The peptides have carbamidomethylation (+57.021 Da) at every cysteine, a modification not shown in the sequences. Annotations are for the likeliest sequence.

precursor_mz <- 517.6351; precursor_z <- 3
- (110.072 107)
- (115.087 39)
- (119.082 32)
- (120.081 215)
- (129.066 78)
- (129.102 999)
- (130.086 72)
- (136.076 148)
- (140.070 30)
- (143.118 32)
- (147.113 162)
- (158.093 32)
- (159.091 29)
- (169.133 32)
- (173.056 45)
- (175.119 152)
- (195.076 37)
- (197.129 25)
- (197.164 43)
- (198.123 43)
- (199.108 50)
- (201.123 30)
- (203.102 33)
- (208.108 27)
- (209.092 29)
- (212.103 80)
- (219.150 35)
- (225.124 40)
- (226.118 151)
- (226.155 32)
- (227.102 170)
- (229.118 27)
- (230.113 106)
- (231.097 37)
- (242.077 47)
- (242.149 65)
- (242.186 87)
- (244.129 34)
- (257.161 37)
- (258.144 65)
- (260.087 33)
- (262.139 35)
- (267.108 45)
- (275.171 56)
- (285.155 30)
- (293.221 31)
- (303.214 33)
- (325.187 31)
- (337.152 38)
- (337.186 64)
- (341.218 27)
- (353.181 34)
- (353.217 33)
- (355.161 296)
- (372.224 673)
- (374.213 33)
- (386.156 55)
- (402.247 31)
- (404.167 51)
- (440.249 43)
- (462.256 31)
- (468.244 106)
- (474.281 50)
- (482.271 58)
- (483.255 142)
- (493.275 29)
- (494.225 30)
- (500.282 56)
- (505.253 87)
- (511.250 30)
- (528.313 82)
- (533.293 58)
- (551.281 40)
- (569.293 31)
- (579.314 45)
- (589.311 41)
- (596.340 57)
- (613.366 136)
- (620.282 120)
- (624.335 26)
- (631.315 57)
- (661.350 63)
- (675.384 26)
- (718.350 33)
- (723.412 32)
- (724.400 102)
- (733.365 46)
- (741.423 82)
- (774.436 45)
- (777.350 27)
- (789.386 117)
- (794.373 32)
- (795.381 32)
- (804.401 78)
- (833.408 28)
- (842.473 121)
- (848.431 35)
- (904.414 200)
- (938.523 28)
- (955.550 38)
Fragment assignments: 147.113 (y1) | 275.171 (y2) | 372.224 (y3) | 500.282 (y4) | 613.366 (y5) | 741.423 (y6) | 842.473 (y7) | 955.550 (y8) | 242.186 (b2) | 596.340 (b5) | 938.523 (b8) | 129.102 (y1-H2O) | 130.086 (y1-NH3) | 257.161 (y2-H2O) | 258.144 (y2-NH3) | 482.271 (y4-H2O) | 483.255 (y4-NH3) | 724.400 (y6-NH3) | 579.314 (b5-NH3) | 337.152 (PEQ-H2O internal) | 355.161 (PEQ internal) | 468.244 (PEQI internal) | 569.293 (PEQIT internal)
Shortlist:
  LKPEQITQIQPQK, probability 99%
Chemical formula: C69H119N19O21; Theoretical neutral mass: 1549.8828 Da; Share of listed intensity explained: 45%; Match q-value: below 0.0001; Organism: Dicentrarchus labrax; Order not shown by the fragments: L1-K2, P3-Q5

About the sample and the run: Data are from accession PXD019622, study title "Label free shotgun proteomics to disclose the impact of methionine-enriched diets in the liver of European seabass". In terms of species, the sample is from Dicentrarchus labrax. Experimental condition: material: liver; time: 85 days of feeding. The proteins had been digested by trypsin. Mass spectrometer: Q Exactive.